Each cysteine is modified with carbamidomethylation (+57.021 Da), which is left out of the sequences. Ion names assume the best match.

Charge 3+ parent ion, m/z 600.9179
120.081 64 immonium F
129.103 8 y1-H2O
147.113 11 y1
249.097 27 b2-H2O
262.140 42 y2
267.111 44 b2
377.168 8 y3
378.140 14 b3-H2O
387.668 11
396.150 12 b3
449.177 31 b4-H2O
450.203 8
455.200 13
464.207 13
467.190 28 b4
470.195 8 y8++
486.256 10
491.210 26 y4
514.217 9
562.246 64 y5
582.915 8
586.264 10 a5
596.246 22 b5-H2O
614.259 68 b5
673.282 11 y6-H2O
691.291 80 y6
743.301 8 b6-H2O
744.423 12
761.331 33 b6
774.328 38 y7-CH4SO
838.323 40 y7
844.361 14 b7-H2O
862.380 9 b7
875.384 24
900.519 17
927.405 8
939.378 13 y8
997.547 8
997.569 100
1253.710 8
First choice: EHEAFFTTM(ox)EANDDK (0.99)
Elemental formula: C76H109N19O30S
Calculated mass: 1799.7308 Da
Error: +0.6 ppm
Intensity explained: 75%
Protein match: Spectrin beta chain (LOC113495669, A0A7E5VQ84)
Protein positions: 1210-1224
Stretches of unproven order: E1-H2

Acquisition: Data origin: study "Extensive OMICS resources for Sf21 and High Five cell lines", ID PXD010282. Species in the dataset: Spodoptera frugiperda and Trichoplusia ni. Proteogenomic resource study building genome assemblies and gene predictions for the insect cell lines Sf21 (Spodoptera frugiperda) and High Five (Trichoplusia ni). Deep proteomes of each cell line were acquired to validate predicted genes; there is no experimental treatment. The sample was digested using trypsin. Peaks come from MaxQuant's processed lists, in which most multiply charged fragments are given as 1+.